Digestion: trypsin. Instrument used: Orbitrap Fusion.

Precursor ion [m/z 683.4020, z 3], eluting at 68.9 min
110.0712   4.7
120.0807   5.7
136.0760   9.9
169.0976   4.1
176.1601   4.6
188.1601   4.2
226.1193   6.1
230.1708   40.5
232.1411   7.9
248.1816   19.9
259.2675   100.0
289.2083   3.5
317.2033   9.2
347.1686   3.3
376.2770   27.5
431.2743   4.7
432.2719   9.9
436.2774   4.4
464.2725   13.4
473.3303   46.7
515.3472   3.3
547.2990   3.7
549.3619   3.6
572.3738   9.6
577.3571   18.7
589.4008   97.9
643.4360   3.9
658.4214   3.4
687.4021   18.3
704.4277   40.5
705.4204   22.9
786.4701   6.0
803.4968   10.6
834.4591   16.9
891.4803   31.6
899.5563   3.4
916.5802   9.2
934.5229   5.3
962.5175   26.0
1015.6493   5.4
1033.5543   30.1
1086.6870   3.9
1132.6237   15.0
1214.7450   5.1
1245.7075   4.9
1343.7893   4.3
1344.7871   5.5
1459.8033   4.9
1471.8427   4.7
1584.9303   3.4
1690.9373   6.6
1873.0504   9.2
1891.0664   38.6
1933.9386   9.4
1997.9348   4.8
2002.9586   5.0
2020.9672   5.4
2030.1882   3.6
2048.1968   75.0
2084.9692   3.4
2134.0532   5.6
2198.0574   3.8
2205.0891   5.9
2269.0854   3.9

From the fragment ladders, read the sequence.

Since the precursor at m/z 683.4020 has charge 3+, its neutral mass is 2047.184 Da.

y series, read from the C-terminus, starting from water plus a proton (19.018):
y1 376.2770: +357.2592 = K(+229.16)
y3 589.4008: +213.1238 = a gap, perhaps G + R, or N + V
y4 704.4277: +115.0269 = maybe D
y5 803.4968: +99.0691 = V
y6 916.5802: +113.0834 = L/I
y7 1015.6493: +99.0691 = V
y8 1086.6870: +71.0377 = A
y? 1214.7450: +128.0580 = a gap, perhaps Q, or A + G
y? 1343.7893: +129.0443 = E
y? 1471.8427: +128.0534 = Q
y? 1584.9303: +113.0876 = L/I
Last y ion to whole peptide (MH+): 463.26 = a gap, perhaps A + Y, or F + S, or H + P, after taking off the terminal +229.16

From the N-terminus, the b series, with one proton (1.007) as its origin:
b1 317.2033: +316.1960 = S with the terminal +229.16
b2 464.2725: +147.0692 = F
b3 577.3571: +113.0846 = L/I
b4 705.4204: +128.0633 = Q
b5 834.4591: +129.0387 = E
b6 891.4803: +57.0212 = G
b7 962.5175: +71.0372 = A
b8 1033.5543: +71.0368 = A
b9 1132.6237: +99.0694 = V
b10 1245.7075: +113.0838 = L/I
b11 1344.7871: +99.0796 = V
b12 1459.8033: +115.0162 = maybe D
Delta (MH+ - H2O - last b): 570.38 = a gap that this step does not resolve

These singly charged ions give only part of the sequence: (+229.16)-SFLQEGAAVLV[115.0162][213.1238]K(+229.16). Each L may be isoleucine.

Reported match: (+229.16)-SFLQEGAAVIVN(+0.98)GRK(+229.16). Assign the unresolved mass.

The gap of 115.0162 is N(+0.98), calculated 115.027.
The gap of 213.1238 is GR, calculated 213.123.
Peptide mass: 2047.183 Da (calculated).

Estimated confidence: almost certain
Identified fragments:
* 120.0807 = imm F
* 230.1708 = intact tag
* 289.2083 = a1
* 317.2033 = b1
* 376.2770 = y1
* 436.2774 = a2
* 464.2725 = b2
* 515.3472 = y2-NH3
* 549.3619 = a3
* 572.3738 = y3-NH3
* 577.3571 = b3
* 589.4008 = y3
* 687.4021 = b4-H2O
* 704.4277 = y4
* 705.4204 = b4
* 786.4701 = y5-NH3
* 803.4968 = y5
* 834.4591 = b5
* 891.4803 = b6
* 899.5563 = y6-NH3
* 916.5802 = y6
* 934.5229 = a7
* 962.5175 = b7
* 1015.6493 = y7
* 1033.5543 = b8
* 1086.6870 = y8
* 1132.6237 = b9
* 1214.7450 = y10
* 1245.7075 = b10
* 1343.7893 = y11
* 1344.7871 = b11
* 1459.8033 = b12
* 1471.8427 = y12
* 1584.9303 = y13
* 2048.1968 = precursor